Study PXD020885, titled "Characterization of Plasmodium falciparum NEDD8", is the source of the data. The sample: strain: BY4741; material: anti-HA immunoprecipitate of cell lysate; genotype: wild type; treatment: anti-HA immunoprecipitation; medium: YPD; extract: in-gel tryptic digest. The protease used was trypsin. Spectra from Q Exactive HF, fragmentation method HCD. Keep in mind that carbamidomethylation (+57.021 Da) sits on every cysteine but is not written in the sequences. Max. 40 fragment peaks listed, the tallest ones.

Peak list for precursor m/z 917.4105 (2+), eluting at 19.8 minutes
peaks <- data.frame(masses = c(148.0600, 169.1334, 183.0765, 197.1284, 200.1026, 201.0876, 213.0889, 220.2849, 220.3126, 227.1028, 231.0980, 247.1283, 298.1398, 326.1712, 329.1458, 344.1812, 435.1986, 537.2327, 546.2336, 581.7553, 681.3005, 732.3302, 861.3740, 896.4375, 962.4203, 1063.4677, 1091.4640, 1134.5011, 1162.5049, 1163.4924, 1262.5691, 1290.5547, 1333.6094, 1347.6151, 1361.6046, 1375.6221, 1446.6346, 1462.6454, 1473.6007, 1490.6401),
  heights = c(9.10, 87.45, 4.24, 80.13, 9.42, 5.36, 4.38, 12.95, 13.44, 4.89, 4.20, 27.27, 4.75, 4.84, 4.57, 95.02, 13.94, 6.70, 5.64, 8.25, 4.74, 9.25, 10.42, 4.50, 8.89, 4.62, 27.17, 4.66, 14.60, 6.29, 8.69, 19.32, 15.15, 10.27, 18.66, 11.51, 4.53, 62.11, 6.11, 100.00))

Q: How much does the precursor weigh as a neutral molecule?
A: 1832.806 Da, where the mass equals 2 times (m/z − 1.00728).

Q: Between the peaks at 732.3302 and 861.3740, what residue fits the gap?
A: Observed difference: 129.0438. Matching residue: glutamate (E). Residue mass: 129.0426.

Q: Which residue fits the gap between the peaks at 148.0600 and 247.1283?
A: Gap of 99.0683 observed, consistent with residue mass 99.0684 for valine (V).

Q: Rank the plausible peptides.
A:
- DYRPAEETEAQAEPVE (prob. 99%)

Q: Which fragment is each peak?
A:
148.0600  y1
247.1283  y2
344.1812  y3
435.1986  b3
732.3302  b6
861.3740  b7
962.4203  b8
1091.4640  b9
546.2336  b9 2+
1162.5049  b10
581.7553  b10 2+
1290.5547  b11
1361.6046  b12
681.3005  b12 2+
1490.6401  b13
326.1712  y3-H2O
537.2327  b9-H2O 2+
1473.6007  b13-NH3
1063.4677  a9
1134.5011  a10
1262.5691  a11
1462.6454  a13
169.1334  int(PV-CO)
183.0765  int(AE-H2O)
197.1284  int(PV)
200.1026  int(AQ)
201.0876  int(AE)
213.0889  int(ET-H2O)
227.1028  int(EP)
231.0980  int(ET)
298.1398  int(PAE)
329.1458  int(EAQ)

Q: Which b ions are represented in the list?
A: b3, b6, b7, b8, b9, b10, b11, b12 and b13.

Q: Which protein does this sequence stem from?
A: Small ribosomal subunit protein uS3 (RPS3, P05750), residues 224 to 239.

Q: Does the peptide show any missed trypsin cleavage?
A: Zero missed sites.